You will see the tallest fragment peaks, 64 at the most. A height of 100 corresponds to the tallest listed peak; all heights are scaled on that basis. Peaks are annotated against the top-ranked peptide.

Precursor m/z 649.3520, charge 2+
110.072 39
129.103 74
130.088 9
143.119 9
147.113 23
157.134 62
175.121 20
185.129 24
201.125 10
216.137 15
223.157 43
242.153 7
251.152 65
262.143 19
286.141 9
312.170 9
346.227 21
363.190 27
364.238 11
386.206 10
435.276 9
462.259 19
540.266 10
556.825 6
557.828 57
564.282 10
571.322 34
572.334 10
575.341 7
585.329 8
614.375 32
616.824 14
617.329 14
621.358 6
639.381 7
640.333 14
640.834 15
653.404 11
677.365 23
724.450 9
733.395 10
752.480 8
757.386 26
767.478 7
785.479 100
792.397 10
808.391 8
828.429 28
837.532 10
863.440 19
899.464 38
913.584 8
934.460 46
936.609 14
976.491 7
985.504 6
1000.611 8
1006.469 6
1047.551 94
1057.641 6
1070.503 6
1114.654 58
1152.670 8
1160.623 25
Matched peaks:
1047.551 → y11
251.152 → b2
934.460 → y10
223.157 → a2
110.072 → Imm-H
1160.623 → y12
677.365 → y7
346.227 → b3-H2O
175.121 → y1
863.440 → y9
640.834 → p-NH3(2+)
364.238 → b3
792.397 → y8
564.282 → y6
286.141 → internal-DIG
435.276 → b4
Peptide call: HLLAADIGGTSSR
Reliability: confident
Monoisotopic mass: 1296.6786 Da | Cleavages seen: 8 of 12 | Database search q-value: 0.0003 | Source protein: Glucokinase (C3Y92_15515, A0A4P6I3S7)
Likely interfering peptide: ALGGSKPLIVTDK [z=2] - y1 147.113, b2 185.129, b3 242.153, y2 262.143, y3 363.190, b5 386.206, y4 462.259, b9 837.532, y8 913.584, y9 1000.611, y10 1057.641, y11 1114.654, b12 1152.670

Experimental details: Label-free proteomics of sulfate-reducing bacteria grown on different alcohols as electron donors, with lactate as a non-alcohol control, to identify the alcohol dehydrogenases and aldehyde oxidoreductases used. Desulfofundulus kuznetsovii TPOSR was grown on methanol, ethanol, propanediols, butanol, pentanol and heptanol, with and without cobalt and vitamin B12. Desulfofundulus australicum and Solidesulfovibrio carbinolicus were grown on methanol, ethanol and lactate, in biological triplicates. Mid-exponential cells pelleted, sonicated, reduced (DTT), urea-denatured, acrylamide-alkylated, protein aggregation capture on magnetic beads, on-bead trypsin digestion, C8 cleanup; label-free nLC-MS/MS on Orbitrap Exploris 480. Proteolytic enzyme: trypsin. Acquisition details: instrument Orbitrap Exploris 480, fragmentation HCD.